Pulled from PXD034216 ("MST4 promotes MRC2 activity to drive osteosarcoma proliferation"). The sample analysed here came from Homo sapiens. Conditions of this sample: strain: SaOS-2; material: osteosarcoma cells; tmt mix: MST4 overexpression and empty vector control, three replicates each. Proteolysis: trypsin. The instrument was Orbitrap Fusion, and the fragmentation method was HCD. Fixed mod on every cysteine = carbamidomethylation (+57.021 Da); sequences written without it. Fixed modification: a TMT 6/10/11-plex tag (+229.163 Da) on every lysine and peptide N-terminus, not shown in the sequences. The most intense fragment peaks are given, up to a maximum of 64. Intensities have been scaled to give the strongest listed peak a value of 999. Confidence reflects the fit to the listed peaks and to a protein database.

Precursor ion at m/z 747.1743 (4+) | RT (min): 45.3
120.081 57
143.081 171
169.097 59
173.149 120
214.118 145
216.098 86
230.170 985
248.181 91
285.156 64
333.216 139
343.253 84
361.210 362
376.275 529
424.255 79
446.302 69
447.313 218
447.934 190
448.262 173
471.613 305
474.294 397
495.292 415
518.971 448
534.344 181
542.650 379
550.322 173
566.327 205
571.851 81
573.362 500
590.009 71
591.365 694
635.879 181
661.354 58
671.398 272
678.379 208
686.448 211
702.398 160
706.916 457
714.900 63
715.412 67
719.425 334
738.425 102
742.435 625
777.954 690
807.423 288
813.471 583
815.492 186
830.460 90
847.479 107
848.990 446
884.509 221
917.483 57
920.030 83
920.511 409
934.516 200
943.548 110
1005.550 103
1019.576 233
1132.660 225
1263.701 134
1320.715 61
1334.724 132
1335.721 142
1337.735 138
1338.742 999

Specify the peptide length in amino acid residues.
Peptide length = 25 residues.

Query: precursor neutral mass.
2984.668 Da [(m/z − 1.00728) × 4].

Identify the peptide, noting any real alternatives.
DKLAQQQAAAAAAAAAAASQQGSAK
How sure: secure
Next best: none found

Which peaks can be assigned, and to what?
376.275	y1 +K
447.313	y2 +A
534.344	y3 +S
591.365	y4 +G
719.425	y5 +Q
847.479	y6 +Q
934.516	y7 +S
1005.550	y8 +A
571.851	b6²⁺
635.879	b7²⁺ +Q
671.398	b8²⁺ +A
706.916	b9²⁺ +A
742.435	b10²⁺ +A
777.954	b11²⁺ +A
813.471	b12²⁺ +A
848.990	b13²⁺ +A
884.509	b14²⁺ +A
920.030	b15²⁺ +A
702.398	y5-NH3
830.460	y6-NH3
917.483	y7-NH3
143.081	int(AA)
214.118	int(AAA)
216.098	int(SQ)
285.156	int(AAAA)
230.170	tag ion

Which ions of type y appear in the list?
y1, y2, y3, y4, y5, y6, y7 and y8.